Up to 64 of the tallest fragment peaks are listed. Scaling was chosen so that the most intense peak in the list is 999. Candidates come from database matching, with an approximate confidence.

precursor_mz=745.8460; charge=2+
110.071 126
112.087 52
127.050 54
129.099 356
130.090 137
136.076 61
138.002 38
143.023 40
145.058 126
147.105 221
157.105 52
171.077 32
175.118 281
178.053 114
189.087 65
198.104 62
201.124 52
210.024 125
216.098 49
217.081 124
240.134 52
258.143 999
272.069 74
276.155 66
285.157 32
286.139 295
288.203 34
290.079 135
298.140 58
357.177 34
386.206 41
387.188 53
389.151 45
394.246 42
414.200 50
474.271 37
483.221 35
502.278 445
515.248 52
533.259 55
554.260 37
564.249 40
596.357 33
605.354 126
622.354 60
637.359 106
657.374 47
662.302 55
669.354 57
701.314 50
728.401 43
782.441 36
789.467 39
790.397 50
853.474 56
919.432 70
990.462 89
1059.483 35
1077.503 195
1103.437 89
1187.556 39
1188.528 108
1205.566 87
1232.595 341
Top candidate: [Carbamidomethyl]-DLQSAEKEEQEK
Certainty: 0.50
Alternative assignments: D[Carbamidomethyl]LQSAEKEEQEK (confidence 0.25)
Measured neutral mass: 1489.677 Da
Peaks accounted for (first sequence): 258.14 -> a2; 276.16 -> y2; 286.14 -> b2; 386.21 -> a3; 387.19 -> y3-NH3; 414.20 -> b3; 483.22 -> b4-H2O; 515.25 -> y4-H2O; 533.26 -> y4; 554.26 -> b5-H2O; 662.30 -> y5; 701.31 -> b6; 790.40 -> y6; 919.43 -> y7; 990.46 -> y8; 1059.48 -> y9-H2O; 1077.50 -> y9; 1187.56 -> y10-H2O; 1188.53 -> y10-NH3; 1205.57 -> y10

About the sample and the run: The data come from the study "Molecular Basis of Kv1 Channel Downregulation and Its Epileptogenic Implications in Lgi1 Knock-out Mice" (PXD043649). organism=Mus musculus. The protease used was trypsin. The mass spectrometer used for acquisition was Q Exactive.